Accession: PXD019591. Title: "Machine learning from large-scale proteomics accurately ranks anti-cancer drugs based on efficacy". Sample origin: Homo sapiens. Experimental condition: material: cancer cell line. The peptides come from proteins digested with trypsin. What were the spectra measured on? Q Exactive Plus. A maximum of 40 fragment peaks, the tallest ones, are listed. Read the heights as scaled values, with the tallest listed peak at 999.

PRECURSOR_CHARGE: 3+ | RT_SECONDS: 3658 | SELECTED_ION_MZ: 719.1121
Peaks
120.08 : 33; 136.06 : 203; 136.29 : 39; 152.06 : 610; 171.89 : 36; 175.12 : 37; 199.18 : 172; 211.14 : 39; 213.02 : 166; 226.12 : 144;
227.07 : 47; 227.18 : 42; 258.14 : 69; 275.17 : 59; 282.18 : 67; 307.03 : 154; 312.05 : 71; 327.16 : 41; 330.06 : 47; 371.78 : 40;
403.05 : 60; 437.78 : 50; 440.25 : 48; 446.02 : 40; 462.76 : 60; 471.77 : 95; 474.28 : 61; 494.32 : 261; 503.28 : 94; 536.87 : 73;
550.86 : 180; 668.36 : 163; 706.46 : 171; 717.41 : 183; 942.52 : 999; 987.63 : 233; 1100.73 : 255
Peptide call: LLKTHLPLALLPQTLLDQK
Reliability: 0.90
PTMs: none | Matched intensity: 66% | Bonds covered: 8 of 18 | Neutral mass: 2154.314 Da
Peak identities:
y8 942.52
b9²⁺ 494.32
b10 1100.73
b9 987.63
y6 717.41
b10²⁺ 550.86
a2 199.18
b6 706.46
int PQTLLD 668.36
int PQ 226.12
y8²⁺ 471.77
y4 503.28
y2-NH3 258.14
int PLA 282.18
y8-H2O²⁺ 462.76
y2 275.17
int LPQT 440.25
b2 227.18
int PQT 327.16
int LP 211.14